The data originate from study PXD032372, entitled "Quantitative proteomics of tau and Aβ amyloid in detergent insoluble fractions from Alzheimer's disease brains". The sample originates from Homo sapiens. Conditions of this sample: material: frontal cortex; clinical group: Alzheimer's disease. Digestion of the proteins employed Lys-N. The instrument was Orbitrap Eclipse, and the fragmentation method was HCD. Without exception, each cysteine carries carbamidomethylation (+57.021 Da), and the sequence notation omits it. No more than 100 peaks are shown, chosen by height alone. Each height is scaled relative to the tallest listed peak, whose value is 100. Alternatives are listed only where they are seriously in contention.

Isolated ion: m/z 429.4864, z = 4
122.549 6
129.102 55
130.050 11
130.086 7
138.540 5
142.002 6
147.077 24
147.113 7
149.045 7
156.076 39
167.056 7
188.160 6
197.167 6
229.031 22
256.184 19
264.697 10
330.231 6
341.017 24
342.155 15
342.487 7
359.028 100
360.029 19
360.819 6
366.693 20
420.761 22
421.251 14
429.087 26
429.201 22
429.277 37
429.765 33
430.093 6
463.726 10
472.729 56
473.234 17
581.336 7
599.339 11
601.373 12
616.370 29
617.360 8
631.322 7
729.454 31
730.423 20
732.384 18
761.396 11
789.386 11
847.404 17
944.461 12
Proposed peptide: KKVTVTNPDTGRYVH, probability 90%
Modified residues: none | Calculated monoisotopic mass: 1713.9162 Da | Precursor error: +0.2 ppm | Intensity explained: 29% | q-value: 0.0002 | Species: Homo sapiens | Order taken from the database: V3-N7, G11-V14
Matched peaks: 156.076 is y1 | 631.322 is y5 | 732.384 is y6 | 366.693 is y6^2+ | 847.404 is y7 | 944.461 is y8 | 472.729 is y8^2+ | 129.102 is b2^2+ | 463.726 is y8-18^2+ | 473.234 is y8^2+ isotope